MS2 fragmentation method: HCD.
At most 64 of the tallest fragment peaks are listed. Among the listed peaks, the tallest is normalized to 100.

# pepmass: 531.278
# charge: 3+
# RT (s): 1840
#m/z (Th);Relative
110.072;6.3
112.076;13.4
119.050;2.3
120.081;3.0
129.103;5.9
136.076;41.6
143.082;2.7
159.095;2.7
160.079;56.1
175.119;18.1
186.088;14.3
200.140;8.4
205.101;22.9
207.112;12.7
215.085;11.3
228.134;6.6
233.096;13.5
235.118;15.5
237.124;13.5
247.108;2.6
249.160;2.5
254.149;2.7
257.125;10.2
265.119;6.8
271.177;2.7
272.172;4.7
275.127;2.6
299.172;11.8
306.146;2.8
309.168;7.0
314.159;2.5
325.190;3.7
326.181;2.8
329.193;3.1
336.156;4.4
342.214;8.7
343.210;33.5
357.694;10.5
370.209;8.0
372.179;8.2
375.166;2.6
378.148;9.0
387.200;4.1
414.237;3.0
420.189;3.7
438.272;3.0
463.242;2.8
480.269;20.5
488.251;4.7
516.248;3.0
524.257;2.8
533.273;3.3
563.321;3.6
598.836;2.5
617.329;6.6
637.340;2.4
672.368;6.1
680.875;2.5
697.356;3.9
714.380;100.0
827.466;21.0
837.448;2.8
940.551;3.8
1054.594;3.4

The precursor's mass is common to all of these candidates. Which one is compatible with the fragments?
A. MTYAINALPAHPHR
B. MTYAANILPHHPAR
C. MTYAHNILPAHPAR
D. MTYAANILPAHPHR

Chosen: B (MTYAANILPHHPAR). b and y ions matched in the spectrum: 10 for A, 14 for B, 6 for C and 12 for D.

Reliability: almost certain, 99%
Fragment ions: 714.380 [y6]; 136.076 [imm Y]; 343.210 [y3]; 205.101 [a2]; 827.466 [y7]; 480.269 [y4]; 175.119 [y1]; 235.118 [int(PH)]; 186.088 [int(AN)]; 237.124 [int(TY-CO)]; 233.096 [b2]; 299.172 [int(ANI)]; 215.085 [b2-H2O]; 357.694 [y6++]; 257.125 [int(AAN)]; 378.148 [b3-H2O]; 200.140 [int(NI-CO)]; 372.179 [int(PHH)]; 370.209 [int(AANI)]; 309.168 [y5++]; 265.119 [int(TY)]; 617.329 [y5]; 228.134 [int(NI)]; 110.072 [imm H]; 336.156 [int(TYA)]; 697.356 [y6-NH3]; 940.551 [y8]; 420.189 [int(YAAN)]; 563.321 [y10++]; 1054.594 [y9]; 438.272 [int(NILP)]; 414.237 [y7++]; 326.181 [y3-NH3]; 463.242 [y4-NH3]; 306.146 [int(YAA)]; 143.082 [int(AA)]; 247.108 [int(TY-H2O)]; 275.127 [int(HH)]; 598.836 [y11++]